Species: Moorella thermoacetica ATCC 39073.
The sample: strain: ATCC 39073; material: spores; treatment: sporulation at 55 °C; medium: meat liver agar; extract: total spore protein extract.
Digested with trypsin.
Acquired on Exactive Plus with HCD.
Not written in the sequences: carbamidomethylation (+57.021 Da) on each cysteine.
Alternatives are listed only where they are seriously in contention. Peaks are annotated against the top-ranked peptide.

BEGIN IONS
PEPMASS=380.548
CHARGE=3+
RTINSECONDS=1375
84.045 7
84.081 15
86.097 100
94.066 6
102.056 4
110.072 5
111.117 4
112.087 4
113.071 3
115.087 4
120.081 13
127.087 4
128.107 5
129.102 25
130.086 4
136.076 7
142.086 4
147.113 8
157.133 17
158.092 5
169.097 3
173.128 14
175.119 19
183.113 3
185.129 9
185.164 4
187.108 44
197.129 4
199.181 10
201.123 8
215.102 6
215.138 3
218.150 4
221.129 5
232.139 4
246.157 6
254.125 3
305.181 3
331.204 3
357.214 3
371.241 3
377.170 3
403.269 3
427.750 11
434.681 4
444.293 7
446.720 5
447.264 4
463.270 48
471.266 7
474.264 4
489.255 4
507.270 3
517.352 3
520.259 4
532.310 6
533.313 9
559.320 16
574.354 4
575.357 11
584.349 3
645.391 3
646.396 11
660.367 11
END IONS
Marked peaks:
  175.119 y1 +R
  246.157 y2 +A
  471.266 y5 +PAG
  584.349 y6 +I
  427.750 y9++ +GGR
  463.270 y10++ +A
  215.102 b2 +DV
  158.092 y1-NH3
  187.108 a2
  169.097 int. PA
  86.097 imm. L/I
  112.087 imm. R-NH3
Best match: DVAGGRIPAGAR
Estimated probability: 99%
Chemical formula: C47H82N18O15
Calculated mass: 1138.6207 Da
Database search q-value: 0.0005
Measured neutral mass: 1138.622 Da